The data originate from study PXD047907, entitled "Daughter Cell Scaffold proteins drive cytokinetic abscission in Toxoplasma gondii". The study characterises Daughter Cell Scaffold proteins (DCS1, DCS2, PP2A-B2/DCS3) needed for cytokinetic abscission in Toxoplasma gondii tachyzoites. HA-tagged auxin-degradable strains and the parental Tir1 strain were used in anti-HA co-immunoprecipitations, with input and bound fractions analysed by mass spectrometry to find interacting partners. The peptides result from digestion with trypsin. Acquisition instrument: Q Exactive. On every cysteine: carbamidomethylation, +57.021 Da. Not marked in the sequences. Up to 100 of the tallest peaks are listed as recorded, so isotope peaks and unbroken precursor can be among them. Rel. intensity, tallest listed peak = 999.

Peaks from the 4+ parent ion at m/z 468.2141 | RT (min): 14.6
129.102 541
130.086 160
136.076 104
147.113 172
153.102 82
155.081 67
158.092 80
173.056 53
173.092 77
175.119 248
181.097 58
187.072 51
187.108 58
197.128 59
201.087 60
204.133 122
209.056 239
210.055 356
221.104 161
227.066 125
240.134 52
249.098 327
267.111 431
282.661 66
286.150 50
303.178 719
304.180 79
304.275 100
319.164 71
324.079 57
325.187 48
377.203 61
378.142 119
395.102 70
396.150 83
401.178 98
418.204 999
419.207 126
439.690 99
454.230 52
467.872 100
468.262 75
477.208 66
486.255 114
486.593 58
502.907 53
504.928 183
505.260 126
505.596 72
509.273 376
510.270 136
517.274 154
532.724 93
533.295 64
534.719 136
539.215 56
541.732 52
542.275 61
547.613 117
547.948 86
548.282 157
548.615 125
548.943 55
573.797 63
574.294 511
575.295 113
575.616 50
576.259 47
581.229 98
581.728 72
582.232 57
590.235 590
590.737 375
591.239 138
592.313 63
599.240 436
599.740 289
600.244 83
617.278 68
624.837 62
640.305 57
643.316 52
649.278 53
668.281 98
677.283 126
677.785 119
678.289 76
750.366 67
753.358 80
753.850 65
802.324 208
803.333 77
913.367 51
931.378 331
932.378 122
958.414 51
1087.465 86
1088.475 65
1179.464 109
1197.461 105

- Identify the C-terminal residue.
  R = arginine.

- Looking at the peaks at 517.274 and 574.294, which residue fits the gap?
  Between the peaks lies a gap of 57.020, matching glycine (G), for which the residue mass is 57.021.

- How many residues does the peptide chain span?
  The peptide is 18 residues long.

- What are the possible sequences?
  EHESGRAEGEDVGVDGAR, 99%

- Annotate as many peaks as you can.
  - 418.204: y4
- 303.178: y3
- 590.235: b11-H2O++
- 574.294: y6
- 599.240: b11++
- 267.111: b2
- 590.737: b11-H2O++ M+1
- 249.098: b2-H2O
- 599.740: b11++ M+1
- 175.119: y1
- 517.274: y5
- 591.239: b11-H2O++ M+2
- 419.207: y4 M+1
- 677.283: b13++
- 378.142: b3-H2O
- 677.785: b13++ M+1
- 575.295: y6 M+1
- 1179.464: b11-H2O
- 1197.461: b11
- 439.690: b8-H2O++
- 401.178: y4-NH3
- 668.281: b13-H2O++
- 532.724: b10-H2O++
- 396.150: b3
- 600.244: b11++ M+2
- 158.092: y1-NH3
- 304.180: y3 M+1
- 173.092: internal AE-CO
- 678.289: b13++ M+2
- 477.208: b9++
- 201.087: internal AE
- 173.056: internal DG
- 541.732: b10++
- 187.072: internal EG
- 286.150: y3-NH3